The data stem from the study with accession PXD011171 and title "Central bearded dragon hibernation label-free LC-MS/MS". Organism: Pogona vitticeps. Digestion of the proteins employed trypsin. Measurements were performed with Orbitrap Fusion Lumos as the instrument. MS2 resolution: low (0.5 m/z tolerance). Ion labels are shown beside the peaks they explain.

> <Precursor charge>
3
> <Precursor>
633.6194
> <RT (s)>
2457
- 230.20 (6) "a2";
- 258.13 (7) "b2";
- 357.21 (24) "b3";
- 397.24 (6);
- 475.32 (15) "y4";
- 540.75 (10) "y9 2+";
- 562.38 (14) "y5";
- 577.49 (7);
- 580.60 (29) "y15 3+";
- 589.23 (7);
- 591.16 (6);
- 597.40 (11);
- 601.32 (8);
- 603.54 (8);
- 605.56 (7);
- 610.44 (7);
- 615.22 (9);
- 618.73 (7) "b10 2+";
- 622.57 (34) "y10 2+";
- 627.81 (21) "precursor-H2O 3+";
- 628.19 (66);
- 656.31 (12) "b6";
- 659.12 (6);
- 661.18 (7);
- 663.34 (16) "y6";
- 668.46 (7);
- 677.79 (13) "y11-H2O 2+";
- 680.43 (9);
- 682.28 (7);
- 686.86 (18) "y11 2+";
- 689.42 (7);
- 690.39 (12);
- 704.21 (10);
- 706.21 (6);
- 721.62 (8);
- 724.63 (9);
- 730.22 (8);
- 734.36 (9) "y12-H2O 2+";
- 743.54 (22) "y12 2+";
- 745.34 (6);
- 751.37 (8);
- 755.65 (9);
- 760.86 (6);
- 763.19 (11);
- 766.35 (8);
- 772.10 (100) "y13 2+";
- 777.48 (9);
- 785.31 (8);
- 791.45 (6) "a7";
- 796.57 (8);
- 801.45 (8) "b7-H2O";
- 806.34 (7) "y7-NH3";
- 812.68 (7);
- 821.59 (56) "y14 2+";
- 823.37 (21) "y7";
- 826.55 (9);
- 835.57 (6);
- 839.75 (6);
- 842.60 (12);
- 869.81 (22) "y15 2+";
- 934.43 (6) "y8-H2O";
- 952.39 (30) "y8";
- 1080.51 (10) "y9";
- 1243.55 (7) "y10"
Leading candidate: C[+57.0215]PVGLEYKEC[+57.0215]TSPC[+57.0215]AK
How sure: very strong
Also possible: none found
Modifications: carbamidomethylation on C1, carbamidomethylation on C10 and carbamidomethylation on C14; Theoretical neutral mass: 1897.8372 Da; Error: -0.5 ppm; Intensity explained: 60%; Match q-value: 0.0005; From protein: von Willebrand factor (VWF, A0A6J0T5S2); Location: 290-305; Observed mass: 1897.836 Da